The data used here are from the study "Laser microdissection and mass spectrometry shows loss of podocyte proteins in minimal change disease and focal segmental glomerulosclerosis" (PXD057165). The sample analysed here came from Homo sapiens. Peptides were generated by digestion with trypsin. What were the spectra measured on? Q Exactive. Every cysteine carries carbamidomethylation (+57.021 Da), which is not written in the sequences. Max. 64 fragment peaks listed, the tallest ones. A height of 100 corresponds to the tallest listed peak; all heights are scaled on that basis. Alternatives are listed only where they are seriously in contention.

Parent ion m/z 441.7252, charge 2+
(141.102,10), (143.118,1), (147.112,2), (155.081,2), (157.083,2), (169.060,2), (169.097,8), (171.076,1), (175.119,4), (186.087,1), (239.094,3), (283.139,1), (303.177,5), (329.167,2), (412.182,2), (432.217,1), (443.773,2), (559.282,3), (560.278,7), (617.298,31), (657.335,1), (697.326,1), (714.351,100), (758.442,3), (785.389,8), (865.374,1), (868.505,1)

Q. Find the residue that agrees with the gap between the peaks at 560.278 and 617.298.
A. A residue mass of 57.021, that of glycine (G), matches the observed gap of 57.020.

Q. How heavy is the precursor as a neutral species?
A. By the relation M = (m/z − 1.00728) × 2, M is 881.436 Da.

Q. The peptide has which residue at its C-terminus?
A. Arginine (R).

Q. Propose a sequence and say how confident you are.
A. PAPGGAEQR
ID confidence: very strong, 99%

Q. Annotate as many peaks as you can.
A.
175.119,y1 +R
303.177,y2 +Q
432.217,y3 +E
560.278,y5 +GA
617.298,y6 +G
714.351,y7 +P
785.389,y8 +A
169.097,b2 +PA
697.326,y7-NH3
141.102,a2
155.081,int PG
186.087,int GGA
283.139,int APGG
412.182,int PGGAE

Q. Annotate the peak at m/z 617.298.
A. m/z 617.298 represents y6, namely the last 6 residues (GGAEQR), charge 1+.

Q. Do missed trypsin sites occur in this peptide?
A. No site was missed.

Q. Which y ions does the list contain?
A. y1, y2, y3, y5, y6, y7 and y8.

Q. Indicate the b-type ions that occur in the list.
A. b2.